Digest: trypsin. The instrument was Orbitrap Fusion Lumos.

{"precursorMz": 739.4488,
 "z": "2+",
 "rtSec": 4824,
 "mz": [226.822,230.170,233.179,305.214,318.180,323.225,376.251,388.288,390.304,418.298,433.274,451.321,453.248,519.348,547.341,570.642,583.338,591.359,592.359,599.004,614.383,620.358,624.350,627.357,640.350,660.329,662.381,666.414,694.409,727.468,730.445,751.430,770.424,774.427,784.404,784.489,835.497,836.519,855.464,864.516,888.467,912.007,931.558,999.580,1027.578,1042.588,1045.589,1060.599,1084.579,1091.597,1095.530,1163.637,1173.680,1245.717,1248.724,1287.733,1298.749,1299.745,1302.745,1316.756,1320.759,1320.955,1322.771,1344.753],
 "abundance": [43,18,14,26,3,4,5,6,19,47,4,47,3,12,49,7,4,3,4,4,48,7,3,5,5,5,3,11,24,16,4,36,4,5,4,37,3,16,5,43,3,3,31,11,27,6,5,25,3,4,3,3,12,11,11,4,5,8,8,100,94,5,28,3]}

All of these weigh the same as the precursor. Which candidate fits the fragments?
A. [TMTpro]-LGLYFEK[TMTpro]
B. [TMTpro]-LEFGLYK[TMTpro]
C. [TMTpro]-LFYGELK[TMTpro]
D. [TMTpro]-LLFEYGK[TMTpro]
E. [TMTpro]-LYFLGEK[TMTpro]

Candidate B. Ion types: b and y; matched: 4 for A, 12 for B, 4 for C, 4 for D and 4 for E.

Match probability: 99%
Assigned peaks: 451.321 y1, 614.383 y2, 727.468 y3, 784.489 y4, 931.558 y5, 1060.599 y6, 418.298 b1, 547.341 b2, 694.409 b3, 751.430 b4, 864.516 b5, 1027.578 b6, 1042.588 y6-H2O, 390.304 a1, 519.348 a2, 666.414 a3, 836.519 a5, 999.580 a6, 730.445 parent-H2O²⁺, 318.180 FGL internal, 305.214 cleaved tag